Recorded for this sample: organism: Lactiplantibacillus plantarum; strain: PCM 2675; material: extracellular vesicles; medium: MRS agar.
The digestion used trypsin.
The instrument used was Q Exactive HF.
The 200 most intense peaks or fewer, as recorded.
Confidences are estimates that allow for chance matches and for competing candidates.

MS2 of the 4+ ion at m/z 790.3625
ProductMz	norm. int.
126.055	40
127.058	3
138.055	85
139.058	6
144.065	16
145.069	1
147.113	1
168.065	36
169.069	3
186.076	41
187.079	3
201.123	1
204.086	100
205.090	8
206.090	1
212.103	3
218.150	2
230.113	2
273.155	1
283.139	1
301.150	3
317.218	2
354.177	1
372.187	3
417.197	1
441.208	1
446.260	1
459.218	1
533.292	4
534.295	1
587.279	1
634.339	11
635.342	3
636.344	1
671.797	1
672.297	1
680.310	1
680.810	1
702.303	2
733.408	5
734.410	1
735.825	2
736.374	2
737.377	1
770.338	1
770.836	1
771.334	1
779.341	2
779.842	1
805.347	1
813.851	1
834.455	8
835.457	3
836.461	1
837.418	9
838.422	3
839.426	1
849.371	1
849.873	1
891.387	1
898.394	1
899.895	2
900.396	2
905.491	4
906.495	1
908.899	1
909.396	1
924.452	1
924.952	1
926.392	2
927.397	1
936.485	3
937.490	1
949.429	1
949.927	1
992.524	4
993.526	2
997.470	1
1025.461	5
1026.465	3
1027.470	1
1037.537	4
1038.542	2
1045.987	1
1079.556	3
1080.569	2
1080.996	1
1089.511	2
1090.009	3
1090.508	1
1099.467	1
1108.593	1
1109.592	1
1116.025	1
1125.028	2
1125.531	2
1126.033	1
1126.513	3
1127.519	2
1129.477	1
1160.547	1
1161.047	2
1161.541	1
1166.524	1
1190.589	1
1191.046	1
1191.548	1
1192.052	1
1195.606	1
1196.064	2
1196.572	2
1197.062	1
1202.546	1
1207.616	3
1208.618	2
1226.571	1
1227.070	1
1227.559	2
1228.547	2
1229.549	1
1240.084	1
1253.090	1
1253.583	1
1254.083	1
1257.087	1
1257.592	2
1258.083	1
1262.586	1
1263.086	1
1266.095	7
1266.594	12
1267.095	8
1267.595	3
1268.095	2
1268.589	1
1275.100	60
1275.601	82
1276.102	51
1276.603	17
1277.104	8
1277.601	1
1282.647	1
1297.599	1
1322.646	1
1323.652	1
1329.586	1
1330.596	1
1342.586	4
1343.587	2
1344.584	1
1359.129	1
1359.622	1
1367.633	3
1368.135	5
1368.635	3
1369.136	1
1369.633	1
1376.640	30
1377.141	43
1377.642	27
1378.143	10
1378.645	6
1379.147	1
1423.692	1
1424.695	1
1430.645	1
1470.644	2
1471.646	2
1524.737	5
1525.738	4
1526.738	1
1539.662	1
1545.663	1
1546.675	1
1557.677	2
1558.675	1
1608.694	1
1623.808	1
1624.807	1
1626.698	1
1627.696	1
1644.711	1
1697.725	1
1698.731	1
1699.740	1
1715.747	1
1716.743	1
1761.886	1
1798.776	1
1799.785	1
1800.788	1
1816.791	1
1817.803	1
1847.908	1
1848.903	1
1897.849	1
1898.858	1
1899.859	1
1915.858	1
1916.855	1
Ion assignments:
218.15	y2+ +AK
317.22	y3+ +V
446.26	y4+ +E
533.29	y5+ +S
634.34	y6+ +T
733.41	y7+ +V
834.46	y8+ +T
905.49	y9+ +A
992.52	y10+ +S
1079.56	y11+ +S
1207.62	y12+ +Q
1322.65	y13+ +D
1423.69	y14+ +T
1524.74	y15+ +T
1623.81	y16+ +V
1847.91	y18+ +SH
1089.51	y21++ +SQD
1125.03	y22++ +A
1160.55	y23++ +A
1196.06	y24++ +A
230.11	b3+ +ASA
301.15	b4+ +A
372.19	b5+ +A
702.30	b8+ +SQD
926.39	b10+ +SH
1025.46	b11+ +V
1126.51	b12+ +T
1342.59	b14+ +TD
1470.64	b15+ +Q
735.83	b15++
1557.68	b16+ +S
779.34	b16++
1715.75	b18+ +SA
1915.86	b20+ +TV
1190.59	y12-NH3+
212.10	b3-H2O+
283.14	b4-H2O+
813.85	b17-H2O++
1697.73	b18-H2O+
1798.78	b19-H2O+
899.90	b19-H2O++
949.43	b20-H2O++
273.16	a4+
898.39	a10+
997.47	a11+
138.06	oxonium HexNAc fragment
144.07	oxonium HexNAc fragment
168.07	oxonium HexNAc-2H2O
186.08	oxonium HexNAc-H2O
204.09	oxonium HexNAc
1275.10	Y0++
1376.64	Y1++
201.12	VT internal
417.20	VTTD internal
139.06	oxonium HexNAc fragment isotope
145.07	oxonium HexNAc fragment isotope
169.07	oxonium HexNAc-2H2O isotope
187.08	oxonium HexNAc-H2O isotope
205.09	oxonium HexNAc isotope
534.30	y5+ isotope
635.34	y6+ isotope
636.34	y6+ 2nd isotope
734.41	y7+ isotope
779.84	b16++ isotope
835.46	y8+ isotope
836.46	y8+ 2nd isotope
900.40	b19-H2O++ isotope
906.50	y9+ isotope
927.40	b10+ isotope
949.93	b20-H2O++ isotope
993.53	y10+ isotope
1026.47	b11+ isotope
1027.47	b11+ 2nd isotope
1090.01	y21++ isotope
1090.51	y21++ 2nd isotope
1125.53	y22++ isotope
1126.03	y22++ 2nd isotope
1127.52	b12+ isotope
1161.05	y23++ isotope
1161.54	y23++ 2nd isotope
1196.57	y24++ isotope
1208.62	y12+ isotope
1275.60	Y0++ isotope
1276.10	Y0++ 2nd isotope
1276.60	Y0++ 3rd isotope
1323.65	y13+ isotope
1343.59	b14+ isotope
1344.58	b14+ 2nd isotope
1377.14	Y1++ isotope
1377.64	Y1++ 2nd isotope
1378.14	Y1++ 3rd isotope
1424.70	y14+ isotope
1471.65	b15+ isotope
1525.74	y15+ isotope
1526.74	y15+ 2nd isotope
1558.68	b16+ isotope
1624.81	y16+ isotope
1698.73	b18-H2O+ isotope
1699.74	b18-H2O+ 2nd isotope
1716.74	b18+ isotope
1799.79	b19-H2O+ isotope
1800.79	b19-H2O+ 2nd isotope
1848.90	y18+ isotope
1916.86	b20+ isotope
Peptide: ASAAASQDSHVTTDQSSATVTSEVAK and O-linked sugar of composition HexNAc3 (+609.238 Da), position not fixed by the fragments
Confidence: probable, 90%
Measured neutral mass: 3157.421 Da